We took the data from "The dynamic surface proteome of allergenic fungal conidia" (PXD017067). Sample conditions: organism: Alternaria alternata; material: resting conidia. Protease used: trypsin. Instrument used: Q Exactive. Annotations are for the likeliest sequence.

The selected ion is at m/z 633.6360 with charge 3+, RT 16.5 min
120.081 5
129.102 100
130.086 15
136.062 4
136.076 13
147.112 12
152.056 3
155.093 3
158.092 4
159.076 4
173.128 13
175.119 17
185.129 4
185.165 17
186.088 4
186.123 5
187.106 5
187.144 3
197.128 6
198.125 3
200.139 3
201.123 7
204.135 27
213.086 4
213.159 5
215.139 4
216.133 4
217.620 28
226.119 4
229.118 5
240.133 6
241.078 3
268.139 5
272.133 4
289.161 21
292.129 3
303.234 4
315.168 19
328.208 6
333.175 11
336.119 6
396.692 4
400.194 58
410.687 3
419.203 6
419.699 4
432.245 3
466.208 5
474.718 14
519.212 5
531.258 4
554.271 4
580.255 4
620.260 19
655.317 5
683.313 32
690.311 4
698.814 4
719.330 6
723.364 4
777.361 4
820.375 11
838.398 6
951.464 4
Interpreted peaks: 147.112 is y1; 204.135 is y2; 333.175 is y3; 432.245 is y4; 723.364 is y7; 838.398 is y8; 419.699 is y8++; 951.464 is y9; 400.194 is b3; 554.271 is b5; 683.313 is b6; 820.375 is b7; 410.687 is b7++; 474.718 is b8++; 531.258 is b9++; 698.814 is b12++; 129.102 is y1-H2O; 130.086 is y1-NH3; 186.123 is y2-H2O; 187.106 is y2-NH3; 315.168 is y3-H2O; 268.139 is b2-NH3; 466.208 is b8-NH3++; 580.255 is b10-NH3++; 690.311 is b12-NH3++; 655.317 is a6; 201.123 is int. ID-CO; 213.086 is int. DP; 229.118 is int. ID; 272.133 is int. RD; 292.129 is int. YGA; 336.119 is int. DYG; 136.076 is immonium Y
Suggested sequence: QRDPGEHQIDYGAVEGK, probability 0.99
Precursor mass error: -3.0 ppm
Matched intensity: 65%
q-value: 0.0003
From protein: Clustered mitochondria protein homolog (CLU1, A0A177D1U3)
Residues the ladder does not order: Q1-D3, P4-G5, Y11-G12